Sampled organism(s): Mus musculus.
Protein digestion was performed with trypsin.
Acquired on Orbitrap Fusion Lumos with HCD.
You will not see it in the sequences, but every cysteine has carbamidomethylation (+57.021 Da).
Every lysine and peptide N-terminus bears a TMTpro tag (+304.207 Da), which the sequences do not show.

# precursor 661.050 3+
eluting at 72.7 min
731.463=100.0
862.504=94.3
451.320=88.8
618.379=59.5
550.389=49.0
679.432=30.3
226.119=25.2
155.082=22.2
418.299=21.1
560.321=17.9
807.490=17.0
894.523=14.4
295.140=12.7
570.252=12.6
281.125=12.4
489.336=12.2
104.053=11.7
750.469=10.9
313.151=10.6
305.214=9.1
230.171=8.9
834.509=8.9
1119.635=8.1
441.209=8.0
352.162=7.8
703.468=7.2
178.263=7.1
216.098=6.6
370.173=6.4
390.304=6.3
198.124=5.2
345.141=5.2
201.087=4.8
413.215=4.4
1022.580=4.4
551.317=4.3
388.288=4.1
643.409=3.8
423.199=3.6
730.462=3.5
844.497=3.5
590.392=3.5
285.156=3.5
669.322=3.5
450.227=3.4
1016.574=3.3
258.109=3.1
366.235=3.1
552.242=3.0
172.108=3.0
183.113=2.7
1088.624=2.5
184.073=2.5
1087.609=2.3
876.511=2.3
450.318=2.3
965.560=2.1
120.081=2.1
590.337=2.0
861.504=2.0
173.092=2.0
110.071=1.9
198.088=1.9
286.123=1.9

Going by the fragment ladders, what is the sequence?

Converting the precursor at m/z 661.050 (3+) to neutral mass gives 1980.128 Da.

y fragments, read from the C-terminus, starting with one water and one proton (19.018):
y1 451.320: +432.302 = K(+304.21)
y2 550.389: +99.069 = V
y3 679.432: +129.043 = E
y4 750.469: +71.037 = A
y5 807.490: +57.021 = G
y6 894.523: +87.033 = S
y7 965.560: +71.037 = A
y8 1022.580: +57.020 = G
y9 1119.635: +97.055 = P
MH+ exceeds the last y ion by 861.50, corresponding to a gap (residues unknown)

b fragments, read from the N-terminus, starting with one proton (1.007):
b1 418.299: +417.292 = L/I with the terminal +304.21
b2 489.336: +71.037 = A
b3 618.379: +129.043 = E
b4 731.463: +113.084 = L/I
b5 862.504: +131.041 = M
b7 1016.574: +154.070 = tentatively G + P, order unknown
b8 1087.609: +71.035 = A

The match is IAELMPGASGAEVK (calculated mass 1980.121 Da). Note that the steps do not separate L from I.

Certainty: 0.99
Interpreted peaks: 104.053: immonium M; 155.082: int. PG; 173.092: int. AE-CO; 198.088: int. GAS-H2O; 201.087: int. AE; 216.098: int. GAS; 226.119: int. PGA; 258.109: int. GAE; 286.123: int. MPG; 305.214: intact tag; 313.151: int. PGAS; 345.141: int. SGAE; 370.173: int. PGASG; 390.304: a1; 418.299: b1; 441.209: int. PGASGA; 451.320: y1; 489.336: b2; 550.389: y2; 551.317: y9-H2O²⁺; 560.321: y9²⁺; 618.379: b3; 679.432: y3; 703.468: a4; 731.463: b4; 750.469: y4; 807.490: y5; 834.509: a5; 844.497: b5-H2O; 862.504: b5; 876.511: y6-H2O; 894.523: y6; 965.560: y7; 1016.574: b7; 1022.580: y8; 1087.609: b8; 1119.635: y9